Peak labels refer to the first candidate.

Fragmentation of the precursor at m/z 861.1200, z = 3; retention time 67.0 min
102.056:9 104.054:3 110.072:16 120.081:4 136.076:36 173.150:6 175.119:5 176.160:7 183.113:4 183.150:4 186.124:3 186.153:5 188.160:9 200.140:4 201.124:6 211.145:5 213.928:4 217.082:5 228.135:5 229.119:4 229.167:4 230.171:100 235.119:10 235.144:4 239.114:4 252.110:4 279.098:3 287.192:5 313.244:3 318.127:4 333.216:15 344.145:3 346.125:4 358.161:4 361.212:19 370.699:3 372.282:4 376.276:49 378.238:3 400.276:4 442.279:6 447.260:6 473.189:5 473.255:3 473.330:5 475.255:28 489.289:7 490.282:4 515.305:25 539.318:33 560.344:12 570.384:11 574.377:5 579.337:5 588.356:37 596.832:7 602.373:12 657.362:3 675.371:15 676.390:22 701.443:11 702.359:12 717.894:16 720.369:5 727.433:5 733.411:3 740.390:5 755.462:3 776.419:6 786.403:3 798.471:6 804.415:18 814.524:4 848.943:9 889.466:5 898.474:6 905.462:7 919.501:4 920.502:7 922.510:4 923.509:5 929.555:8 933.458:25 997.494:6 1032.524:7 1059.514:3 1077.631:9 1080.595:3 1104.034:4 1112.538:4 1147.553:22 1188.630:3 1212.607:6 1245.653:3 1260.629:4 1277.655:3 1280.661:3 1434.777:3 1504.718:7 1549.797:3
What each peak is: 102.056 imm. E, 104.054 imm. M, 136.076 imm. Y, 183.113 internal-LS-H2O, 200.140 internal-NL-CO, 201.124 internal-LS, 217.082 internal-SE, 228.135 internal-NL, 229.119 internal-EV, 230.171 tag ion, 279.098 internal-DY, 333.216 a1, 344.145 internal-EVD, 346.125 internal-SEE, 358.161 internal-EEV, 361.212 b1, 376.276 y1, 447.260 a2, 473.189 internal-EEVD, 475.255 b2, 490.282 internal-YVAR, 539.318 y7^2, 560.344 a3, 588.356 y3, 596.832 y8^2, 657.362 b4-H2O, 675.371 b4, 717.894 y10^2, 727.433 y4-NH3, 776.419 a5, 786.403 b5-H2O, 798.471 y5-NH3, 804.415 b5, 889.466 y13^2, 905.462 a6, 933.458 b6, 997.494 b15^2, 1032.524 b7, 1077.631 y7, 1147.553 b8, 1260.629 b9, 1434.777 y10, 1504.718 b11, 1549.797 y11
Sequence: [TMT6plex]-MNLSEEVDLEDYVARPDK[TMT6plex]
Posterior probability: 99%
Runners-up: n/a
Formula: C106[13C]8H183N25[15N]2O38S; Theoretical neutral mass: 2580.3147 Da; Error: +9.1 ppm; Intensity explained: 63%; Bonds covered: 12 of 17; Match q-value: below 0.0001; From protein: 26S proteasome regulatory subunit 6B (Psmc4, P54775); Position in protein: 352-369; Taxon: Mus musculus
Further peaks fit a co-eluting peptide: [TMT6plex]-TTGIVLDSGDGVTHNVPIYEGYALPHAIM[Oxidation]R/4 at m/z 861.20, with 175.119 y1, 489.289 b3, 602.373 b4, 701.443 b5, 740.390 y6, 814.524 b6, 929.555 b7, 1188.630 b10, 1245.653 b11

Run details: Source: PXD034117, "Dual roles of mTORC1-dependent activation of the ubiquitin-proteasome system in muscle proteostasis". The sample was taken from Mus musculus. Conditions of this sample: material: skeletal muscle. The digestion used trypsin. MS instrument: Q Exactive HF.